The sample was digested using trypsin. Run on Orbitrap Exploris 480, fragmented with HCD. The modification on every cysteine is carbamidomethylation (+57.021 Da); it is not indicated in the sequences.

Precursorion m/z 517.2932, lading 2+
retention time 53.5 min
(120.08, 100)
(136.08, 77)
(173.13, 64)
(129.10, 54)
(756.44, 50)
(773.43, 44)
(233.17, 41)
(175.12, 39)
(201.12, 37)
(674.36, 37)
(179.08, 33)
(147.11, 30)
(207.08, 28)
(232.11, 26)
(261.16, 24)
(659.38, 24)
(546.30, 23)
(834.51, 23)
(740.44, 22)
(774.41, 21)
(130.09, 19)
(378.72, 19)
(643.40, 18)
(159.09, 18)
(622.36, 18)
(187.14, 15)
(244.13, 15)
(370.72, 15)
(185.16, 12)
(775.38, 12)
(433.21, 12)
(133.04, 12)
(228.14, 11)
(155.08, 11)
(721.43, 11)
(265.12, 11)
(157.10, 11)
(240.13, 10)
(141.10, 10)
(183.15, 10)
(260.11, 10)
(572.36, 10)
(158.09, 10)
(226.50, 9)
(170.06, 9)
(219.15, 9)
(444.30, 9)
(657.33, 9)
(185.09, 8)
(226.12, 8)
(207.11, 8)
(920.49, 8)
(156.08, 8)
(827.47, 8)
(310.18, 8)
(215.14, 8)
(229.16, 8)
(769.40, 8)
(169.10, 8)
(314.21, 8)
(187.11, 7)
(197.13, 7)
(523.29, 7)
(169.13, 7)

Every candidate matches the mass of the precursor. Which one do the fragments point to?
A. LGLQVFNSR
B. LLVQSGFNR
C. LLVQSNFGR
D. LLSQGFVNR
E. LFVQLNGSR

Answer: E
b and y ions matched in the spectrum: 2 for A, 2 for B, 2 for C, 3 for D and 7 for E.

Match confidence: very strong
Peak annotations:
mz,ion
120.08,immonium F
773.43,y7+
233.17,a2+
175.12,y1+
674.36,y6+
261.16,b2+
546.30,y5+
433.21,y4+
158.09,y1-NH3+
657.33,y6-NH3+
920.49,y8+